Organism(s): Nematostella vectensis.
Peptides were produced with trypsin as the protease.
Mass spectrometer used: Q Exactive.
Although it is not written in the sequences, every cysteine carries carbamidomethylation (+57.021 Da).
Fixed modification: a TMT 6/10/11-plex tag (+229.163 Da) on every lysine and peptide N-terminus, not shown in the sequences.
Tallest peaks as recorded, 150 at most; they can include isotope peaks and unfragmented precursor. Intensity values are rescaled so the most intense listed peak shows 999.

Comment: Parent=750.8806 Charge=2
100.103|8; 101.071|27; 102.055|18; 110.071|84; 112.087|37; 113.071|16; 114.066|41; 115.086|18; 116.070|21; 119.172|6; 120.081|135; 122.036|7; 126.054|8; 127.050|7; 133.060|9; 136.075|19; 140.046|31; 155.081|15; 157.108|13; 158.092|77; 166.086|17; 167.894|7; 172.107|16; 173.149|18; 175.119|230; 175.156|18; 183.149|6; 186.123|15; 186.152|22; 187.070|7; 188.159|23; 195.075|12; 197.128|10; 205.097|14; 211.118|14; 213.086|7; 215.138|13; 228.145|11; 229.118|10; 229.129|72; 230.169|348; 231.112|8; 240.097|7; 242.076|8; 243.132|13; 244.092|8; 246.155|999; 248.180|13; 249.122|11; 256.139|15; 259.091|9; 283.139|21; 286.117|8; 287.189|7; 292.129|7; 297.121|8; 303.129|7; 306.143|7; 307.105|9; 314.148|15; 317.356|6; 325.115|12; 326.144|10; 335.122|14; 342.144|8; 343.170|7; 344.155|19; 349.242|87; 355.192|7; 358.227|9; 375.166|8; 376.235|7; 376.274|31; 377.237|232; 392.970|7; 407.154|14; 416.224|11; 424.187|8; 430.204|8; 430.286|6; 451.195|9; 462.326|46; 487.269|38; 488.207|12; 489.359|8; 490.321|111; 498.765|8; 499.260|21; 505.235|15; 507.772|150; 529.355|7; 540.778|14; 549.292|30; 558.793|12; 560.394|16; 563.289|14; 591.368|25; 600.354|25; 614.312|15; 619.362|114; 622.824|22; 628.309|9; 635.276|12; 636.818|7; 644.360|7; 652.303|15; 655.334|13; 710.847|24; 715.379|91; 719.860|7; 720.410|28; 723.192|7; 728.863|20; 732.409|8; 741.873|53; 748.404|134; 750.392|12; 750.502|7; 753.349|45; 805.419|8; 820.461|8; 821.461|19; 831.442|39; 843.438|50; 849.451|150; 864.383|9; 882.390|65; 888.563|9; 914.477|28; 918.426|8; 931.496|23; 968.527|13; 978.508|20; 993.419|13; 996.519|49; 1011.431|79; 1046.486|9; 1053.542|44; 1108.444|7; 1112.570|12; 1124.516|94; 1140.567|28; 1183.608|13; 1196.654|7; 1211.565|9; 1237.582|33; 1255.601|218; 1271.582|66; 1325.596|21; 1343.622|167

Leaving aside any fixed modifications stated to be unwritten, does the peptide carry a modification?
Nope.

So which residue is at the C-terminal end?
R (arginine).

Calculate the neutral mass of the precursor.
1499.747 Da, obtained as 2 × (m/z − 1.00728).

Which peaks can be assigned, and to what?
y1 at 175.119, y2 at 246.155, y5 at 505.235, y6 at 652.303, y7 at 753.349, y8 at 882.390, y9 at 1011.431, y10 at 1124.516, b1 at 377.237, b2 at 490.321, b3 at 619.362, b4 at 748.404, b5 at 849.451, b6 at 996.519, b7 at 1053.542, b8 at 1140.567, b9 at 1255.601, y1-H2O at 157.108, y1-NH3 at 158.092, y2-H2O at 228.145, y2-NH3 at 229.129, y3-H2O at 343.170, y3-NH3 at 344.155, y4-H2O at 430.204, y5-NH3 at 488.207, y6-NH3 at 635.276, y8-H2O at 864.383, y9-H2O at 993.419, b5-H2O at 831.442, b6-H2O at 978.508, b9-H2O at 1237.582, a1 at 349.242, a2 at 462.326, a3 at 591.368, a4 at 720.410, a5 at 821.461, a6 at 968.527, p-H2O 2+ at 741.873, int. DA at 187.070, int. FG at 205.097, int. IE-CO at 215.138, int. TF-H2O at 231.112, int. IE at 243.132, int. TF at 249.122, int. EE at 259.091, int. FGS at 292.129, int. TFG at 306.143, int. FGSD at 407.154, imm. E at 102.055, imm. R-NH3 at 112.087, imm. F at 120.081, whole tag at 230.169

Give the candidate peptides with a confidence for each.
{"FIEETFGSDAR": "99%"}

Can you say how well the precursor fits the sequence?
Taking 750.8802 as the calculated m/z, the error equals +0.5 ppm.